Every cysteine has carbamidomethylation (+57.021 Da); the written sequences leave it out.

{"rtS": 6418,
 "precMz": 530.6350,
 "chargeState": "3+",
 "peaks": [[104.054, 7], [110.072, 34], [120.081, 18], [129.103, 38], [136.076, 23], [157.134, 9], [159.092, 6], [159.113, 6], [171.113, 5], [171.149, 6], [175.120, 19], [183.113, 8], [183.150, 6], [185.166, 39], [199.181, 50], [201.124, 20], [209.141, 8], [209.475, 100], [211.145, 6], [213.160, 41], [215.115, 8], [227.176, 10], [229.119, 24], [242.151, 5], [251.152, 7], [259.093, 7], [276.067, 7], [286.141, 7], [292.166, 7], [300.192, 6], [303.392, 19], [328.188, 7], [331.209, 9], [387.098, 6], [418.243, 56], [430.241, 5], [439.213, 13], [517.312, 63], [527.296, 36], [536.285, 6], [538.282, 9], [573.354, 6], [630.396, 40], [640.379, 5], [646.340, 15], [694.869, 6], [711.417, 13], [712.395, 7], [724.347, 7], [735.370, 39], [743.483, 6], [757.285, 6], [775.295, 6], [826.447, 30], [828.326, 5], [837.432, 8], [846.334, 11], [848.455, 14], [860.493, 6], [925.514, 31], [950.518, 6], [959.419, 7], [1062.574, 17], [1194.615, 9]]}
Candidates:
- IIGMIHVDALPGTPR, 99%
Error: +4.5 ppm
Backbone bonds with an ion: 9 of 14
Precursor neutral mass: 1588.883 Da
Residues the ladder does not order: G3-I5, G12-P14
Fragment annotation:
- y1, 175.120
- y4, 430.241
- y5, 527.296
- y6, 640.379
- y7, 711.417
- y8, 826.447
- y9, 925.514
- y10, 1062.574
- b2, 227.176
- b9, 950.518
- a2, 199.181
- internal VDA, 286.141
- internal GMIH, 439.213
- imm(M), 104.054
- imm(H), 110.072

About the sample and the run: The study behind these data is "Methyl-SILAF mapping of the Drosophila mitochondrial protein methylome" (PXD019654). The sample originates from Drosophila melanogaster. Proteins were digested with trypsin. Fragmentation used: HCD.